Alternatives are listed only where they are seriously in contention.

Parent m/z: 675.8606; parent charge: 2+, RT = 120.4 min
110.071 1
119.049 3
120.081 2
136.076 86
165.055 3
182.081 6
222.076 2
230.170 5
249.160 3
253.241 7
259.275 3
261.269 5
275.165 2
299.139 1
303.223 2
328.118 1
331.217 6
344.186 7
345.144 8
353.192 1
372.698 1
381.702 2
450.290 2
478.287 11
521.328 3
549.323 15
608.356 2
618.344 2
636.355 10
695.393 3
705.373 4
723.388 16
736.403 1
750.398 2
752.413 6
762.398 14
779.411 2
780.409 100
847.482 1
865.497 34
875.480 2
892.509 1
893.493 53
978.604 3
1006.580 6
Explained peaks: y1 = 182.081 | y2 = 345.144 | b1 = 331.217 | b2 = 478.287 | b3 = 549.323 | b4 = 636.355 | b5 = 723.388 | b6 = 780.409 | b7 = 893.493 | b8 = 1006.580 | b4-H2O = 618.344 | b5-H2O = 705.373 | b6-H2O = 762.398 | b7-H2O = 875.480 | a1 = 303.223 | a2 = 450.290 | a3 = 521.328 | a5 = 695.393 | a6 = 752.413 | a7 = 865.497 | immonium F = 120.081 | immonium Y = 136.076 | tag ion = 230.170
ID: (+229.16)-TFASSGLIYY (firm, 99%)
Modifications: a TMT 6/10/11-plex tag on the N-terminus; Calculated monoisotopic mass: 1349.7070 Da; Intensity explained: 88%; Measured neutral mass: 1349.707 Da; Termini: one end was not made by the enzyme

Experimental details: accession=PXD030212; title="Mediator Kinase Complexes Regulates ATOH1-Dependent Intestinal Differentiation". The sample analysed here came from Mus musculus. Enzyme: trypsin. Instrument for these spectra: Orbitrap Exploris 480.